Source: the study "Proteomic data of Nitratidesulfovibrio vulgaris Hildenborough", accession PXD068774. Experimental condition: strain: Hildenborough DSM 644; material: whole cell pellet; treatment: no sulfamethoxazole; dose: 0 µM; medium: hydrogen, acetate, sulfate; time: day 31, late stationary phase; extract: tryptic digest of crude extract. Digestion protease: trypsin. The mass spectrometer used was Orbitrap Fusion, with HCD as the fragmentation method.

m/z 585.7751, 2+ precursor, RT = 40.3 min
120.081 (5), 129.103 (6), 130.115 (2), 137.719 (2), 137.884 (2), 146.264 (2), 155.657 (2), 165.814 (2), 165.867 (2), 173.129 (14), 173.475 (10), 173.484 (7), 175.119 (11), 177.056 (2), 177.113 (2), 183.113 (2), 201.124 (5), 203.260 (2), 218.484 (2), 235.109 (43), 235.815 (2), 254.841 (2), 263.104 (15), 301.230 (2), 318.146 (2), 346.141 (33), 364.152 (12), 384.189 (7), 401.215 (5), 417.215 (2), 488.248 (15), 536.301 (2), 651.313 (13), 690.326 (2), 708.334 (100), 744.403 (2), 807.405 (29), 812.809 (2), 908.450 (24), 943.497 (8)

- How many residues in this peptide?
  Peptide length = 10 residues.

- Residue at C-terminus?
  R (arginine).

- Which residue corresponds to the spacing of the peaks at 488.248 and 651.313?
  They sit 163.065 apart, and that matches tyrosine (Y) (residue mass 163.063).

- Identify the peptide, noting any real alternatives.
  DFTVGYSPER
Probability: 99%

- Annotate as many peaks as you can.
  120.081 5 immonium F
129.103 6 unassigned
130.115 2 unassigned
137.719 2 unassigned
137.884 2 unassigned
146.264 2 unassigned
155.657 2 unassigned
165.814 2 unassigned
165.867 2 unassigned
173.129 14 int TV-CO
173.475 10 unassigned
173.484 7 unassigned
175.119 11 y1
177.056 2 unassigned
177.113 2 unassigned
183.113 2 int TV-H2O
201.124 5 int TV
203.260 2 unassigned
218.484 2 unassigned
235.109 43 a2
235.815 2 unassigned
254.841 2 unassigned
263.104 15 b2
301.230 2 unassigned
318.146 2 unassigned
346.141 33 b3-H2O
364.152 12 b3
384.189 7 y3-NH3
401.215 5 y3
417.215 2 unassigned
488.248 15 y4
536.301 2 unassigned
651.313 13 y5
690.326 2 y6-H2O
708.334 100 y6
744.403 2 unassigned
807.405 29 y7
812.809 2 unassigned
908.450 24 y8
943.497 8 unassigned